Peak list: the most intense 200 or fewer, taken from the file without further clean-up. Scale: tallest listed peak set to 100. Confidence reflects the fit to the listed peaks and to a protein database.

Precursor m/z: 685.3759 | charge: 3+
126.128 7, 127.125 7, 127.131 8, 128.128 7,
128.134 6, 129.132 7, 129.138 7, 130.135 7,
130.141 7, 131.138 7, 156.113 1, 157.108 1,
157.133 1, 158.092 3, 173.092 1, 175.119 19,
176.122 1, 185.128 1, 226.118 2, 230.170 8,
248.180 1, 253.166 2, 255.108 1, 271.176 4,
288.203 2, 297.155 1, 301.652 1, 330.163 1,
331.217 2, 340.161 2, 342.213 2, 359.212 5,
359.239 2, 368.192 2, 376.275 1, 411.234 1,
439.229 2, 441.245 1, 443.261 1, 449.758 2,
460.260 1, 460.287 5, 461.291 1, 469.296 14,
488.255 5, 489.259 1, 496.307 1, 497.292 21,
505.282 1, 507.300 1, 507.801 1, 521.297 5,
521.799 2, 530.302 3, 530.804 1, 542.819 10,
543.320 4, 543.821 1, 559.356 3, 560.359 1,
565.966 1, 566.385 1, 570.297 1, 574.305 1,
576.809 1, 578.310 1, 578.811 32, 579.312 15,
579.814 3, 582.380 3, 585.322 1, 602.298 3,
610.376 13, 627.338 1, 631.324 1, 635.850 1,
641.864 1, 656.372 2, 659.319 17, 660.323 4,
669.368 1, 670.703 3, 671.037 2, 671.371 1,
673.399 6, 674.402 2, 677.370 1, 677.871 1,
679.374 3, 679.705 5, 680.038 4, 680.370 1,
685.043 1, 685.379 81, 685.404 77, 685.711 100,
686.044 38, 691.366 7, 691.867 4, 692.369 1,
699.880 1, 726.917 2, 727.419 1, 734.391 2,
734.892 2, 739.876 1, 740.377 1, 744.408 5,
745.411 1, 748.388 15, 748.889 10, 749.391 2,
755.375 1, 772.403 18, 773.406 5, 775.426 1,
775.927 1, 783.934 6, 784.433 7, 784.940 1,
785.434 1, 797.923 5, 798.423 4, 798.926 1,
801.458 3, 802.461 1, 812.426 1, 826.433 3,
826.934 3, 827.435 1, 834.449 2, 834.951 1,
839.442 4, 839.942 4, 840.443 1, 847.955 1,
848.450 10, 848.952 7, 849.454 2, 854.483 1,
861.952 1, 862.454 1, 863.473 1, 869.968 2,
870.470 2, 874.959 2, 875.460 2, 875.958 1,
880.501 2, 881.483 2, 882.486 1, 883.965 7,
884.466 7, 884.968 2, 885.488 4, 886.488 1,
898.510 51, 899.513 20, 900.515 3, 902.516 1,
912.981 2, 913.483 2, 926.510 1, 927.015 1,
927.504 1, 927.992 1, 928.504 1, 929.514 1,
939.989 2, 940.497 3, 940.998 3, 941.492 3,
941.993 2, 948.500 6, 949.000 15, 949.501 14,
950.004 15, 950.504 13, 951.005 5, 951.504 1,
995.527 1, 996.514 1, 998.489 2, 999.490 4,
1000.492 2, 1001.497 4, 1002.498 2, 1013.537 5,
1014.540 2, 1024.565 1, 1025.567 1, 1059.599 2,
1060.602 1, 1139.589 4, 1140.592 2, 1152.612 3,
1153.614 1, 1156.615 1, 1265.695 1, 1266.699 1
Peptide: [TMT6plex]-EENGLIRDPQNVTALR, probability 0.99
Modified residues: a TMT 6/10/11-plex tag on the N-terminus
Calculated monoisotopic mass: 2053.1119 Da
Precursor error: -2.9 ppm
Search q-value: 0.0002
Order not shown by the fragments: none
Assigned peaks:
- 126.128: tag reporter
- 127.125: tag reporter
- 127.131: tag reporter
- 128.128: tag reporter
- 128.134: tag reporter
- 129.132: tag reporter
- 129.138: tag reporter
- 130.135: tag reporter
- 130.141: tag reporter
- 131.138: tag reporter
- 157.108: y1-H2O
- 157.133: internal AL-CO
- 158.092: y1-NH3
- 173.092: internal TA
- 175.119: y1
- 176.122: y1 13C
- 185.128: internal AL
- 226.118: internal PQ
- 230.170: cleaved tag
- 271.176: y2-NH3
- 288.203: y2
- 331.217: a1
- 340.161: internal PQN
- 342.213: y3-NH3
- 359.212: b1
- 359.239: y3
- 439.229: internal PQNV
- 441.245: y8-NH3(2+)
- 443.261: y4-NH3
- 449.758: y8(2+)
- 460.260: a2
- 460.287: y4
- 461.291: y4 13C
- 488.255: b2
- 489.259: b2 13C
- 521.297: b7(2+)
- 521.799: b7(2+) 13C
- 559.356: y5
- 560.359: y5 13C
- 570.297: b8-NH3(2+)
- 574.305: a3
- 576.809: y10-NH3(2+)
- 578.811: b8(2+)
- 579.312: b8(2+) 13C
- 579.814: b8(2+) 13C2
- 585.322: y10(2+)
- 602.298: b3
- 627.338: b9(2+)
- 631.324: a4
- 641.864: y11(2+)
- 656.372: y6-NH3
- 659.319: b4
- 660.323: b4 13C
- 673.399: y6
- 674.402: y6 13C
- 679.374: parent-H2O(3+)
- 679.705: parent-NH3(3+)
- 680.038: parent-NH3(3+) 13C
- 680.370: parent-NH3(3+) 13C2
- 685.379: parent(3+)
- 685.711: parent(3+) 13C
- 686.044: parent(3+) 13C2
- 691.366: b10(2+)
- 691.867: b10(2+) 13C
- 692.369: b10(2+) 13C2
- 726.917: y13(2+)
- 727.419: y13(2+) 13C
- 739.876: b11-NH3(2+)
- 740.377: b11-NH3(2+) 13C
- 744.408: a5
- 745.411: a5 13C
- 748.388: b11(2+)
- 748.889: b11(2+) 13C
- 749.391: b11(2+) 13C2
- 755.375: b5-NH3
- 772.403: b5
- 773.406: b5 13C
- 775.426: y14-NH3(2+)
- 775.927: y14-NH3(2+) 13C
- 783.934: y14(2+)
- 784.433: y7-NH3
- 785.434: y7-NH3 13C
- 797.923: b12(2+)
- 798.423: b12(2+) 13C
- 798.926: b12(2+) 13C2
- 801.458: y7
- 802.461: y7 13C
- 839.442: b13-H2O(2+)
- 839.942: b13-H2O(2+) 13C
- 840.443: b13-H2O(2+) 13C2
- 848.450: b13(2+)
- 848.952: b13(2+) 13C
- 849.454: b13(2+) 13C2
- 874.959: b14-H2O(2+)
- 875.460: b14-H2O(2+) 13C
- 875.958: b14-H2O(2+) 13C2
- 880.501: y8-H2O
- 881.483: y8-NH3
- 882.486: y8-NH3 13C
- 883.965: b14(2+)
- 884.466: b14(2+) 13C
- 884.968: b14(2+) 13C2
- 885.488: b6
- 886.488: b6 13C
- 898.510: y8
- 899.513: y8 13C
- 900.515: y8 13C2
- 995.527: y9-H2O
- 996.514: y9-NH3
- 1013.537: y9
- 1014.540: y9 13C
- 1024.565: b7-NH3
- 1025.567: b7-NH3 13C
- 1139.589: b8-NH3
- 1140.592: b8-NH3 13C
- 1152.612: y10-NH3
- 1153.614: y10-NH3 13C
- 1156.615: b8
- 1265.695: y11-NH3
- 1266.699: y11-NH3 13C

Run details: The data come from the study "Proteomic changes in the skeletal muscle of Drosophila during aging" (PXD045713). Sample origin: Drosophila melanogaster. Peptides were generated by digestion with trypsin. The measurements used Orbitrap Fusion as the mass spectrometer and HCD for fragmentation.